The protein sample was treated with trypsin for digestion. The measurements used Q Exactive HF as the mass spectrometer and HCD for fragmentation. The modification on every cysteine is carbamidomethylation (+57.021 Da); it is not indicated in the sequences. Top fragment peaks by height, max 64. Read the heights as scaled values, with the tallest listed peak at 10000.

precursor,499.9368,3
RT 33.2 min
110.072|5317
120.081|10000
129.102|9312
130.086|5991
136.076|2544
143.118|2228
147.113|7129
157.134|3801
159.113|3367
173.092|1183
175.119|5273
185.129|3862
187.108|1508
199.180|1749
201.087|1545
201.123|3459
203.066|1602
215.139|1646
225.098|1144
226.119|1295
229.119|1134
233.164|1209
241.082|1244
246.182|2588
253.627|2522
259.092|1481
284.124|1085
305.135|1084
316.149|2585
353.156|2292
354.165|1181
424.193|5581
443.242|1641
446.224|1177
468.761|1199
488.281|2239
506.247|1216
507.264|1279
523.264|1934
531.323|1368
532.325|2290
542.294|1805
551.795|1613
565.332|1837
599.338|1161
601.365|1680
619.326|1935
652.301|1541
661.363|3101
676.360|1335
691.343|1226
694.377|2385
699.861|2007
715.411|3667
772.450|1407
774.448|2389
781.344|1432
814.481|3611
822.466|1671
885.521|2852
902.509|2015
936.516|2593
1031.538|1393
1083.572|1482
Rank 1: VSDLFNKETFAVK (prob. 0.99)
Modifications: none | Molecular formula: C69H108N16O21 | Monoisotopic mass: 1496.7875 Da | Cleavages seen: 10 of 12
Assignments: 147.113 = y1, 246.182 = y2, 159.113 = y3++, 565.332 = y5, 694.377 = y6, 822.466 = y7, 936.516 = y8, 468.761 = y8++, 1083.572 = y9, 542.294 = y9++, 699.861 = y12++, 187.108 = b2, 676.360 = b12++, 129.102 = y1-H2O, 130.086 = y1-NH3, 691.343 = y12-NH3++, 284.124 = b3-H2O, 316.149 = SDL internal, 120.081 = imm(F)